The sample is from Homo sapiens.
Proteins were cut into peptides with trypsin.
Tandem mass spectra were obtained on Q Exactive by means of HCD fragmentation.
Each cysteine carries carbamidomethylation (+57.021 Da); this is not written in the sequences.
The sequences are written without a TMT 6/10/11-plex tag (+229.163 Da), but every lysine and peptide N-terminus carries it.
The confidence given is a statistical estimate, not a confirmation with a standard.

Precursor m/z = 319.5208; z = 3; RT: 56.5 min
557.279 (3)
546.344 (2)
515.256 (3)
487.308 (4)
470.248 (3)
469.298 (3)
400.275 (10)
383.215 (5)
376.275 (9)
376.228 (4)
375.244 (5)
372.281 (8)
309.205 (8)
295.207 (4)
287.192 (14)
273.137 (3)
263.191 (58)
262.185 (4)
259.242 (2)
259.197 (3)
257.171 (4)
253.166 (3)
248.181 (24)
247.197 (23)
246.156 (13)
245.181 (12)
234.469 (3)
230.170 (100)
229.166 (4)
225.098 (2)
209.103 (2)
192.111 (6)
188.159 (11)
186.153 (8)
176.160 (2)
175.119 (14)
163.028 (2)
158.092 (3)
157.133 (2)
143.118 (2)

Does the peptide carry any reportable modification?
None to report.

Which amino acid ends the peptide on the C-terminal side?
R = arginine.

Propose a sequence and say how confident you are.
GLSSHAR
Confidence: 99%

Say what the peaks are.
175.119 [y1], 246.156 [y2], 383.215 [y3], 192.111 [y3^2], 470.248 [y4], 557.279 [y5], 287.192 [b1], 400.275 [b2], 487.308 [b3], 158.092 [y1-NH3], 469.298 [b3-H2O], 259.197 [a1], 372.281 [a2], 230.170 [cleaved tag]

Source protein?
Protein Wiz (WIZ, O95785), residues 783 to 789.

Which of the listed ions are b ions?
b1, b2 and b3.

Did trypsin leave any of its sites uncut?
The peptide contains none.